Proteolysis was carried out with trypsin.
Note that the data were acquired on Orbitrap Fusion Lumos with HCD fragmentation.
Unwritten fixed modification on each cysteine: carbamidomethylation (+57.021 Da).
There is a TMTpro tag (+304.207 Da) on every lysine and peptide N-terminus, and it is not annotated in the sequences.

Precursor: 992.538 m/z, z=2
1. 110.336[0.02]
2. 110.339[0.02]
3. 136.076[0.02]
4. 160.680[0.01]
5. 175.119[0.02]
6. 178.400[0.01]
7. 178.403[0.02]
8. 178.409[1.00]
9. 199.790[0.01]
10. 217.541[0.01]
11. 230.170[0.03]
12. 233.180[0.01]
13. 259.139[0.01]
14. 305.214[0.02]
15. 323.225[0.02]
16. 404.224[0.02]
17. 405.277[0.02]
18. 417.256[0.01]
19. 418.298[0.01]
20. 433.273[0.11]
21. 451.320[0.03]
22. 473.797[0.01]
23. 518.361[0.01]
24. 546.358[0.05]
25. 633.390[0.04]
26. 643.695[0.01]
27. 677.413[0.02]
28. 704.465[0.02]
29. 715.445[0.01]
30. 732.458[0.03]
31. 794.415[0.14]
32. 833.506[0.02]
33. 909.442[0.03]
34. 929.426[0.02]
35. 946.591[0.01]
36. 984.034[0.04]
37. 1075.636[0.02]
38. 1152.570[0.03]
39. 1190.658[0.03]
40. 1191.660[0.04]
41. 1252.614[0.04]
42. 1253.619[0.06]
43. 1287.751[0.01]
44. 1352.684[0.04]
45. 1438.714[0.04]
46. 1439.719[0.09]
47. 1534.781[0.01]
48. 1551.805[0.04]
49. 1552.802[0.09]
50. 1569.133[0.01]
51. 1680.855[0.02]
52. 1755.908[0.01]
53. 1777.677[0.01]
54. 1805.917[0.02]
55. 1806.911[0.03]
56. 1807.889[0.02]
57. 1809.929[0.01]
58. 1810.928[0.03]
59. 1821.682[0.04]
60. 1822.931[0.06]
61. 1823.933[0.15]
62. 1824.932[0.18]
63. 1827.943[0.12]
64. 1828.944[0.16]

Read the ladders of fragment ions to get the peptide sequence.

The neutral mass calculated from the precursor m/z 992.538 and charge 2+ is 1983.061 Da.

y series, reading in from the C-terminus, initial value water plus a proton (19.018):
y1 175.119: +156.101 = R
y? 404.224: +229.105 = tentatively Q + T, order unknown
y? 794.415: +390.191 = a stretch of undetermined residues
y? 909.442: +115.027 = D
y? 1252.614: +343.172 = a stretch of undetermined residues
y? 1438.714: +186.100 = tentatively S + V, order unknown
y? 1551.805: +113.091 = L/I
Subtracting the last y ion from MH+: 432.26 = Q with the terminal +304.21

b ladder from the N-terminus, baseline proton = 1.007:
b1 433.273: +432.266 = Q with the terminal +304.21
b2 546.358: +113.085 = L/I
b3 633.390: +87.032 = S
b4 732.458: +99.068 = V
b5 833.506: +101.048 = T
b6 946.591: +113.085 = L/I
b7 1075.636: +129.045 = E
b8 1190.658: +115.022 = D

Partial sequence: QLSVTLED[gap 390.191][gap 229.105]R. Each L may be isoleucine.

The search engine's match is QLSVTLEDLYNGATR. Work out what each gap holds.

LYN accounts for the 390.191 gap (calc. 390.190).
GAT accounts for the 229.105 gap (calc. 229.106).
The peptide's calculated mass is 1983.060 Da.

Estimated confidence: 0.99
Fragment annotation: 794.415 (y7) | 433.273 (b1) | 546.358 (b2) | 633.390 (b3) | 1438.714 (y13) | 1191.660 (b8 isotope) | 1551.805 (y14) | 1252.614 (y11) | 1190.658 (b8) | 732.458 (b4) | 909.442 (y8) | 405.277 (a1) | 175.119 (y1) | 833.506 (b5) | 305.214 (intact tag) | 1075.636 (b7) | 704.465 (a4) | 136.076 (Y immonium) | 404.224 (y4) | 518.361 (a2) | 946.591 (b6) | 259.139 (y2-NH3) | 1534.781 (y14-NH3)